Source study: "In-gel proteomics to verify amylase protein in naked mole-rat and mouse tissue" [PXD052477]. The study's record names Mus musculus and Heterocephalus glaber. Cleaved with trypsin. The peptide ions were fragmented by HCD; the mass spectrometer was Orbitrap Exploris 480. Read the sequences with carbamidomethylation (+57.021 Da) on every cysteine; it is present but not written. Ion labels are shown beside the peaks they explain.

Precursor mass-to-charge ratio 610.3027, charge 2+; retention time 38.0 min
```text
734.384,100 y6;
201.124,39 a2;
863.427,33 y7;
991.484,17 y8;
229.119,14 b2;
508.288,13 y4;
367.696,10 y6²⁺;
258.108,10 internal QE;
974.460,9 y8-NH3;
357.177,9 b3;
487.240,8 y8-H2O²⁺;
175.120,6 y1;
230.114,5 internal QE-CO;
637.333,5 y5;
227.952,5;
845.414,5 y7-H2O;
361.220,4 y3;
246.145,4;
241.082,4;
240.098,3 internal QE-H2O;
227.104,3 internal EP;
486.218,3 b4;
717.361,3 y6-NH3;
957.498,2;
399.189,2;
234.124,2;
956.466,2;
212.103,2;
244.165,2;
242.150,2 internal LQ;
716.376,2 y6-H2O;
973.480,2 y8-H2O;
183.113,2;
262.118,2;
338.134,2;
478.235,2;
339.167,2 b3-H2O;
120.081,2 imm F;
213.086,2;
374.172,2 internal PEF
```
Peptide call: DLQEPEFSVR
P(correct): 99%
Other contenders: -
Elemental formula: C53H82N14O19; Calculated monoisotopic mass: 1218.5881 Da; Mass error: +2.3 ppm; Explained intensity: 90%; From protein: Histamine N-methyltransferase (Hnmt, A0AAX6RA49); Organism: Heterocephalus glaber; Neutral mass: 1218.591 Da